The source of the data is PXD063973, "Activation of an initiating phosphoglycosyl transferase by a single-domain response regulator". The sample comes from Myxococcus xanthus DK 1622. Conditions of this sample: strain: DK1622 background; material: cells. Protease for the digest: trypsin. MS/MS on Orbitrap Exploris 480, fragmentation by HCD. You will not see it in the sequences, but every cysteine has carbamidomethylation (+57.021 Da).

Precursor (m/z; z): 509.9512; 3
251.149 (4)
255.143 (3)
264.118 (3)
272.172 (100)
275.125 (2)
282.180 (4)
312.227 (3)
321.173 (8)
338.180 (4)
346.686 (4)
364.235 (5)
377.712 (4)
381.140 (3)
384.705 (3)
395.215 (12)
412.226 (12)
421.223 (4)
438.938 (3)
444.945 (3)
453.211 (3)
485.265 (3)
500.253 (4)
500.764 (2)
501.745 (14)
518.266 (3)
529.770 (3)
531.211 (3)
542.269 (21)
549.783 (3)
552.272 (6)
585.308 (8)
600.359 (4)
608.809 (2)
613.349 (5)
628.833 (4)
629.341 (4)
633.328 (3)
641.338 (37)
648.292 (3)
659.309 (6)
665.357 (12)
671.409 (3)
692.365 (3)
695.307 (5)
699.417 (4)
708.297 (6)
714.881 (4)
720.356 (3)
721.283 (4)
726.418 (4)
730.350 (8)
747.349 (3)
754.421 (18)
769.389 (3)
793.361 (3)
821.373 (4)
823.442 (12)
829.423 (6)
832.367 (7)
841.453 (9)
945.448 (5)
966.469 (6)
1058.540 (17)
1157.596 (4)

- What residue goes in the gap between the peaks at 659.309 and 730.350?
  A difference of 71.041 is observed; it matches alanine (A), residue mass 71.037.

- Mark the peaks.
  272.17 -> y2 | 659.31 -> y6 | 730.35 -> y7 | 829.42 -> y8 | 966.47 -> y9 | 552.27 -> y10^2 | 608.81 -> y11^2 | 665.36 -> y12^2 | 714.88 -> y13^2 | 312.23 -> b3 | 699.42 -> b6 | 628.83 -> b12^2 | 255.14 -> y2-17 | 364.24 -> internal LLH

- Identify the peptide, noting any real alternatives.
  {"VVLLHHVAGSQDPR": 0.99}

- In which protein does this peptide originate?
  Conserved domain protein (MXAN_3291, Q1D783), residues 139 to 152.

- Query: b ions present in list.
  b3, b6 and b12.

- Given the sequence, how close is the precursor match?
  The error is 0.0 ppm, given a calculated m/z of 509.9512.